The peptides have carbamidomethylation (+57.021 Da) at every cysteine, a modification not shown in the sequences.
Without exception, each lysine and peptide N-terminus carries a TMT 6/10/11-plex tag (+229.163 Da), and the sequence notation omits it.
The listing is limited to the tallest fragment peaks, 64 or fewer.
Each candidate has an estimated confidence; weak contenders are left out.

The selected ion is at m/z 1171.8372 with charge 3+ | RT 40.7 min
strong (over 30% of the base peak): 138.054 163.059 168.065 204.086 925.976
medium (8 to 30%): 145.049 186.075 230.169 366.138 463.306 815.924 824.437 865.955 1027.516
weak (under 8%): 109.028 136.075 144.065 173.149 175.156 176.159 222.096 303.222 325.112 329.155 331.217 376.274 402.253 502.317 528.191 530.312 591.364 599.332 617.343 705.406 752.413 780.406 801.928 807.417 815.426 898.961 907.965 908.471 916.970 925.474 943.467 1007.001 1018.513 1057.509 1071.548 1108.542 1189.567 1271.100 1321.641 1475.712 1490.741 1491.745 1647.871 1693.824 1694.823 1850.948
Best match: TAQSYYN(HexNAc2Hex9)QSK as its M+1 isotope
Reliability: 0.90
PTMs: an N-glycan of composition HexNAc2Hex9 on N7; Formula: C137[13C]8H232N18[15N]2O78; Theoretical neutral mass: 3511.5011 Da; Explained intensity: 72%; Bonds covered: 9 of 9; Precursor neutral mass: 3512.490 Da (M+1 peak); Residues the ladder does not order: none
Peak annotations: y1 = 376.274 | y2 = 463.306 | y3 = 591.364 | y4 = 705.406 | b1 = 331.217 | b2 = 402.253 | b3 = 530.312 | b4 = 617.343 | b5 = 780.406 | b6 = 943.467 | b7 = 1057.509 | b4-H2O = 599.332 | a1 = 303.222 | a3 = 502.317 | a5 = 752.413 | ox HexNAc fragment = 138.054 | ox HexNAc fragment = 144.065 | ox HexNAc-2H2O = 168.065 | ox HexNAc-H2O = 186.075 | ox HexNAc = 204.086 | ox HexHexNAc = 366.138 | ox Hex2HexNAc = 528.191 | Y0^2+ = 824.437 | Y1^2+ = 925.976 | Y2^2+ = 1027.516 | Y3^2+ = 1108.542 | Y4^2+ = 1189.567 | Y0 = 1647.871 | Y1 = 1850.948 | imm. Y = 136.075 | cleaved tag = 230.169

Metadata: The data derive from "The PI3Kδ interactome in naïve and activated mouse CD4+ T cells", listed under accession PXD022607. This sample is of Mus musculus origin. Experimental condition: material: CD4+ T cell blasts; extract: streptavidin affinity purification; mixed: p110δ-AviTag vs control pull-down, unstimulated vs TCR-stimulated. Enzymatic digestion was performed using trypsin. Fragmentation: HCD; instrument: Q Exactive Plus.